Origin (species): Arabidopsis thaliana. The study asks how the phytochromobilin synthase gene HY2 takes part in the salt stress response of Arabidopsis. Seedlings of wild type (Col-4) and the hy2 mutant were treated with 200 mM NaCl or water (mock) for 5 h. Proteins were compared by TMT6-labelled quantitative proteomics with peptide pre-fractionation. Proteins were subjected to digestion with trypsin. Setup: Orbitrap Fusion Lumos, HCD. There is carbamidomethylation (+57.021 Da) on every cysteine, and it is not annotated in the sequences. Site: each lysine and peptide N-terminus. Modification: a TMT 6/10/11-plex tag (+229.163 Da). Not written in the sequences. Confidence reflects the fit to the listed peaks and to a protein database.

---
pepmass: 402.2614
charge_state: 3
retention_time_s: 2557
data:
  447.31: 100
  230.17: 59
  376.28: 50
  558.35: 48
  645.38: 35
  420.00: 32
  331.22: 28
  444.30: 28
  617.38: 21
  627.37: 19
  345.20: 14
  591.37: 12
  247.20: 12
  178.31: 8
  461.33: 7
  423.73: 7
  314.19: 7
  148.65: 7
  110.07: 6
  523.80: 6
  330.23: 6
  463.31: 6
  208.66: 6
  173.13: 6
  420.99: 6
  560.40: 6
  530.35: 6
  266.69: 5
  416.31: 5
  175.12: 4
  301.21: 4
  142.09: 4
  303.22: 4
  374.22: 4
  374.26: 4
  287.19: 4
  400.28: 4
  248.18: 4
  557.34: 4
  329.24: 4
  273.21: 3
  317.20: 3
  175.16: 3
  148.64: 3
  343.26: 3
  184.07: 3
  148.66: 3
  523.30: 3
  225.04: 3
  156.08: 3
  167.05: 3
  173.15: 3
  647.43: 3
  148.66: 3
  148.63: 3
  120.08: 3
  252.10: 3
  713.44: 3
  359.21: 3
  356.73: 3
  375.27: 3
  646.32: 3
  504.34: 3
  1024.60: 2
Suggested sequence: TINSLAK 0.45; TLNSLAK 0.45
These differ only by I and L, which have the same mass.
Neutral mass: 1203.762 Da
Peak labels, assuming the first: 230.17 whole tag; 303.22 a1; 331.22 b1; 376.28 y1; 416.31 a2; 444.30 b2; 447.31 y2; 530.35 a3; 558.35 b3; 560.40 y3; 617.38 a4; 627.37 b4-18; 645.38 b4; 647.43 y4